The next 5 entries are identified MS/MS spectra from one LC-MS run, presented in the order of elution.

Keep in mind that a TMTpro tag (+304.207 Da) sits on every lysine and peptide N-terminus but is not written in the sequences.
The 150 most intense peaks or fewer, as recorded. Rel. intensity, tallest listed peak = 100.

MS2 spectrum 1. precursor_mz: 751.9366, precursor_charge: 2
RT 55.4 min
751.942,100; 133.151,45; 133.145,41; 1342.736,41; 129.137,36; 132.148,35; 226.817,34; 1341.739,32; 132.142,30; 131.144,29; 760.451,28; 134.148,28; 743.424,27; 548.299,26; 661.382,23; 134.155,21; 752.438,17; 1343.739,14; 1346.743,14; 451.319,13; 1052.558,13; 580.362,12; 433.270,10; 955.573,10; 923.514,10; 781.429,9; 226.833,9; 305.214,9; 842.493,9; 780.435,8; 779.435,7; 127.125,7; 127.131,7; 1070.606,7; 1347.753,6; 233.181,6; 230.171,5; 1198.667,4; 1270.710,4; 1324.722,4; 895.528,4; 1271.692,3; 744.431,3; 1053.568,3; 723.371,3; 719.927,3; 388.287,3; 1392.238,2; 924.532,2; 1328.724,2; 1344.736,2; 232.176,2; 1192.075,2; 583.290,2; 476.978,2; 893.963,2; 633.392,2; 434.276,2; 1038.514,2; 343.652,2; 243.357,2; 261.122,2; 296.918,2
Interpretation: QDLVYEK
Est. probability: 0.99
Annotated peaks: 127.125 = tag reporter, 127.131 = tag reporter, 129.137 = tag reporter, 131.144 = tag reporter, 132.142 = tag reporter, 132.148 = tag reporter, 133.145 = tag reporter, 133.151 = tag reporter, 134.148 = tag reporter, 134.155 = tag reporter, 305.214 = intact tag, 433.270 = b1, 434.276 = b1 isotope, 451.319 = y1, 548.299 = b2, 580.362 = y2, 633.392 = a3, 661.382 = b3, 743.424 = y3, 744.431 = y3 isotope, 751.942 = precursor++, 752.438 = precursor++ isotope, 760.451 = b4, 842.493 = y4, 923.514 = b5, 955.573 = y5, 1052.558 = b6, 1053.568 = b6 isotope, 1070.606 = y6

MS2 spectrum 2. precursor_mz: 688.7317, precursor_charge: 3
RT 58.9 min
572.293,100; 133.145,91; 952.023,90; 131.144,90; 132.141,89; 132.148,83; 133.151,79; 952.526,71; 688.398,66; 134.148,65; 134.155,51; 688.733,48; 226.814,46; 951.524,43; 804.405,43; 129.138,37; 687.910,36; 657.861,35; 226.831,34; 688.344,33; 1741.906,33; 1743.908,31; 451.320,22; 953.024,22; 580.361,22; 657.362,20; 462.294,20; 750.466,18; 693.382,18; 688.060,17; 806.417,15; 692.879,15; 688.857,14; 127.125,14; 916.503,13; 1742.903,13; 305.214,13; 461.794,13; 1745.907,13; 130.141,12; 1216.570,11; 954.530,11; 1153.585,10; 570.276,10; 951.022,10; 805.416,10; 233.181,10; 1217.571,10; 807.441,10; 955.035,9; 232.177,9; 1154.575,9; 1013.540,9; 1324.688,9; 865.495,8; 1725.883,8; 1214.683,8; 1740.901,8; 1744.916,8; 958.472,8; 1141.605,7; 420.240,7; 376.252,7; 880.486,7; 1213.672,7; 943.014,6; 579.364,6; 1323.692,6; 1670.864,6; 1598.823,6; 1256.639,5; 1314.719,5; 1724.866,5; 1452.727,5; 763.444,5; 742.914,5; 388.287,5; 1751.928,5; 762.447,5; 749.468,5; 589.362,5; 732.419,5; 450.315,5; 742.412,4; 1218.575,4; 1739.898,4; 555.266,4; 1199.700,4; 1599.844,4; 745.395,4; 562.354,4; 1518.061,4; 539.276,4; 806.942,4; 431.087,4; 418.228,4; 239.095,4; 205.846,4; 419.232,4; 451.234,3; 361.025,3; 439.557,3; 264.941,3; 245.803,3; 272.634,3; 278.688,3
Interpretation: AKDFEDAVEK
Est. probability: 0.99
Annotated peaks: 127.125 = tag reporter, 129.138 = tag reporter, 130.141 = tag reporter, 131.144 = tag reporter, 132.141 = tag reporter, 132.148 = tag reporter, 133.145 = tag reporter, 133.151 = tag reporter, 134.148 = tag reporter, 134.155 = tag reporter, 305.214 = intact tag, 376.252 = b1, 451.320 = y1, 462.294 = b3++, 562.354 = y2-H2O, 580.361 = y2, 657.861 = b6++, 688.733 = precursor+++, 693.382 = b7++, 742.914 = b8++, 750.466 = y4, 807.441 = b9++, 865.495 = y5, 1141.605 = y7, 1199.700 = b5, 1256.639 = y8, 1314.719 = b6

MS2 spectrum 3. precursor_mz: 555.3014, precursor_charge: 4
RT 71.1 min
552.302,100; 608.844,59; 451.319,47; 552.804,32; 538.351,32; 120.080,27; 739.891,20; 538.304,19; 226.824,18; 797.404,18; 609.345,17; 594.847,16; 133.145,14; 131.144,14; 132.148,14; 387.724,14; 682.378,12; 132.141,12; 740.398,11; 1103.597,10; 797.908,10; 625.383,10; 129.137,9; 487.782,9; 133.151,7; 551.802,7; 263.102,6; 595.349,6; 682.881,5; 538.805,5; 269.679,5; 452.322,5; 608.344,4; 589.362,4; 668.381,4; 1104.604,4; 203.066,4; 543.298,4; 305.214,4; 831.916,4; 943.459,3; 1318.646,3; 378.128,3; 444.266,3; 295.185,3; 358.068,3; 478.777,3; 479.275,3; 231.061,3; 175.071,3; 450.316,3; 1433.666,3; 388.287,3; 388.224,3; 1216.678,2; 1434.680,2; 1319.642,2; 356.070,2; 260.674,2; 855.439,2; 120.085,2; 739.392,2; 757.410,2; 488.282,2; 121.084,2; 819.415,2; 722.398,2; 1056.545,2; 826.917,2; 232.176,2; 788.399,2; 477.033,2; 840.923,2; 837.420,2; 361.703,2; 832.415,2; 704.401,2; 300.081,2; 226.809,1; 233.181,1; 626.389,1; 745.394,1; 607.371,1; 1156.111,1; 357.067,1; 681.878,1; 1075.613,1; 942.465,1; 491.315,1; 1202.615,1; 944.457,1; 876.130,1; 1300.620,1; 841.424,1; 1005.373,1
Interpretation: TRPDLSEIFDDSSK
Est. probability: 0.99
Annotated peaks: 120.080 = immonium F, 121.084 = immonium F isotope, 129.137 = tag reporter, 131.144 = tag reporter, 132.141 = tag reporter, 132.148 = tag reporter, 133.145 = tag reporter, 133.151 = tag reporter, 175.071 = internal SS, 203.066 = internal DS, 231.061 = internal DD, 260.674 = y2-H2O++, 263.102 = internal FD, 269.679 = y2++, 305.214 = intact tag, 361.703 = y4-H2O++, 378.128 = internal FDD, 387.724 = b4++, 388.224 = b4++ isotope, 444.266 = b5++, 451.319 = y1, 452.322 = y1 isotope, 478.777 = b6-H2O++, 479.275 = b6-H2O++ isotope, 487.782 = b6++, 488.282 = b6++ isotope, 538.351 = y2, 543.298 = b7-H2O++, 552.302 = b7++, 552.804 = b7++ isotope, 607.371 = y3-H2O, 608.844 = b8++, 609.345 = b8++ isotope, 625.383 = y3, 626.389 = y3 isotope, 682.378 = b9++, 682.881 = b9++ isotope, 722.398 = y4-H2O, 739.891 = b10++, 740.398 = b10++ isotope, 757.410 = b4-NH3, 788.399 = b11-H2O++, 797.404 = b11++, 797.908 = b11++ isotope, 831.916 = b12-H2O++, 832.415 = b12-H2O++ isotope, 837.420 = y5-H2O, 840.923 = b12++, 841.424 = b12++ isotope, 855.439 = y5, 1103.597 = b7, 1104.604 = b7 isotope, 1216.678 = b8

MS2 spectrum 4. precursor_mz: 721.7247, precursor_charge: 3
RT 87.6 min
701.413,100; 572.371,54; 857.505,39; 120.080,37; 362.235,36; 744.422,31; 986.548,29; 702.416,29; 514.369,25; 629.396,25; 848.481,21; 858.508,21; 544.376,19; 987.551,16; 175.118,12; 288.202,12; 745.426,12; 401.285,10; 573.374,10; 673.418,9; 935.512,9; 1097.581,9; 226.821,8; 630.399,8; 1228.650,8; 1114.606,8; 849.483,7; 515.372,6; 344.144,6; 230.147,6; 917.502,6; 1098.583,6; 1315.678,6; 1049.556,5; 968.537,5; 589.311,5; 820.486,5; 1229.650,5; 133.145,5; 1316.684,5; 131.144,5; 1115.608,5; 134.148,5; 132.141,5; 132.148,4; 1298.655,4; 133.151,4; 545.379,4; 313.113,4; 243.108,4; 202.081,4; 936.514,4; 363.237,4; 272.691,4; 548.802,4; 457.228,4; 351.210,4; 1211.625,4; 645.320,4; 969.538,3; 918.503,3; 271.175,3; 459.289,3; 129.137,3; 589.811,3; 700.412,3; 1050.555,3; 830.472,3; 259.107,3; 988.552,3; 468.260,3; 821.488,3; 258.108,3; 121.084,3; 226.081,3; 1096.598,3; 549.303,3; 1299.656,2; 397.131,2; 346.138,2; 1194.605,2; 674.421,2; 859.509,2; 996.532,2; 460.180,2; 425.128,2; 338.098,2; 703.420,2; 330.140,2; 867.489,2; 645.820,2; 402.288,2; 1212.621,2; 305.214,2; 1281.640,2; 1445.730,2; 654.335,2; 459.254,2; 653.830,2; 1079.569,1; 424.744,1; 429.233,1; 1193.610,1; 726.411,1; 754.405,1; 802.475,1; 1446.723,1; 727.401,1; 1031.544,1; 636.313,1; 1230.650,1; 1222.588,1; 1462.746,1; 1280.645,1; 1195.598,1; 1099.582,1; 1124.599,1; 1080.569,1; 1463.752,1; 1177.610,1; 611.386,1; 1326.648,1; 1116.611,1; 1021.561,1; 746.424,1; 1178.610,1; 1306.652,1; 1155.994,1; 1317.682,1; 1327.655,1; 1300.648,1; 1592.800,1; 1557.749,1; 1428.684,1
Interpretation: GPIEFSNQELDDLIIR
Est. probability: 0.99
Annotated peaks: 120.080 = immonium F, 121.084 = immonium F isotope, 129.137 = tag reporter, 131.144 = tag reporter, 132.141 = tag reporter, 132.148 = tag reporter, 133.145 = tag reporter, 133.151 = tag reporter, 134.148 = tag reporter, 175.118 = y1, 202.081 = internal SN, 243.108 = internal NQ, 258.108 = internal QE, 271.175 = y2-NH3, 288.202 = y2, 305.214 = intact tag, 330.140 = internal SNQ, 344.144 = internal LDD, 362.235 = b1, 363.237 = b1 isotope, 401.285 = y3, 402.288 = y3 isotope, 457.228 = internal LDDL, 459.289 = b2, 514.369 = y4, 515.372 = y4 isotope, 544.376 = a3, 545.379 = a3 isotope, 548.802 = y9-H2O++, 549.303 = y9-H2O++ isotope, 572.371 = b3, 573.374 = b3 isotope, 611.386 = y5-H2O, 629.396 = y5, 630.399 = y5 isotope, 673.418 = a4, 674.421 = a4 isotope, 701.413 = b4, 702.416 = b4 isotope, 703.420 = b4 2nd isotope, 726.411 = y6-H2O, 727.401 = y6-NH3, 744.422 = y6, 745.426 = y6 isotope, 746.424 = y6 2nd isotope, 820.486 = a5, 821.488 = a5 isotope, 830.472 = b5-H2O, 848.481 = b5, 849.483 = b5 isotope, 857.505 = y7, 858.508 = y7 isotope, 859.509 = y7 2nd isotope, 917.502 = b6-H2O, 918.503 = b6-H2O isotope, 935.512 = b6, 936.514 = b6 isotope, 968.537 = y8-H2O, 969.538 = y8-H2O isotope, 986.548 = y8, 987.551 = y8 isotope, 988.552 = y8 2nd isotope, 1021.561 = a7, 1031.544 = b7-H2O, 1049.556 = b7, 1050.555 = b7 isotope, 1096.598 = y9-H2O, 1097.581 = y9-NH3, 1098.583 = y9-NH3 isotope, 1099.582 = y9-NH3 2nd isotope, 1114.606 = y9, 1115.608 = y9 isotope, 1116.611 = y9 2nd isotope, 1177.610 = b8, 1178.610 = b8 isotope, 1211.625 = y10-NH3, 1212.621 = y10-NH3 isotope, 1228.650 = y10, 1229.650 = y10 isotope, 1230.650 = y10 2nd isotope, 1298.655 = y11-NH3, 1299.656 = y11-NH3 isotope, 1306.652 = b9, 1315.678 = y11, 1316.684 = y11 isotope, 1317.682 = y11 2nd isotope, 1445.730 = y12-NH3, 1446.723 = y12-NH3 isotope, 1462.746 = y12, 1463.752 = y12 isotope

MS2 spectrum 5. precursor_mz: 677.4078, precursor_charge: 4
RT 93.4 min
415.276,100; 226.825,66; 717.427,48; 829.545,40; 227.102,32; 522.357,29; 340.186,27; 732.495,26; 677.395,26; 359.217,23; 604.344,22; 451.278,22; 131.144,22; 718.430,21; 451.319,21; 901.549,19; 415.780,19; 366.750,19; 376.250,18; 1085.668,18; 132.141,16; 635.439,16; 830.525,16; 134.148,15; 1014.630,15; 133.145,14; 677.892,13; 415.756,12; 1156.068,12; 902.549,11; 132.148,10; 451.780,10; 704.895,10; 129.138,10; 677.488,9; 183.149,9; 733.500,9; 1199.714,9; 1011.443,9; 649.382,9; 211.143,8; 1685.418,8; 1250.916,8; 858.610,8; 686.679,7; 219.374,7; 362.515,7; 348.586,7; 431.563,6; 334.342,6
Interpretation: APMILALANPEPEILPPLAK
Est. probability: 0.99
Annotated peaks: 129.138 = tag reporter, 131.144 = tag reporter, 132.141 = tag reporter, 132.148 = tag reporter, 133.145 = tag reporter, 134.148 = tag reporter, 183.149 = internal LP-CO, 211.143 = internal LP, 227.102 = internal PE, 340.186 = internal PEI, 366.750 = y4++, 376.250 = b1, 415.276 = y5++, 415.780 = y5++ isotope, 451.319 = y1, 522.357 = y2, 604.344 = b3, 635.439 = y3, 717.427 = b4, 718.430 = b4 isotope, 732.495 = y4, 733.500 = y4 isotope, 829.545 = y5, 901.549 = b6, 902.549 = b6 isotope, 1014.630 = b7, 1085.668 = b8, 1199.714 = b9

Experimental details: Protease for the digest: trypsin. Data acquired on Orbitrap Fusion Lumos.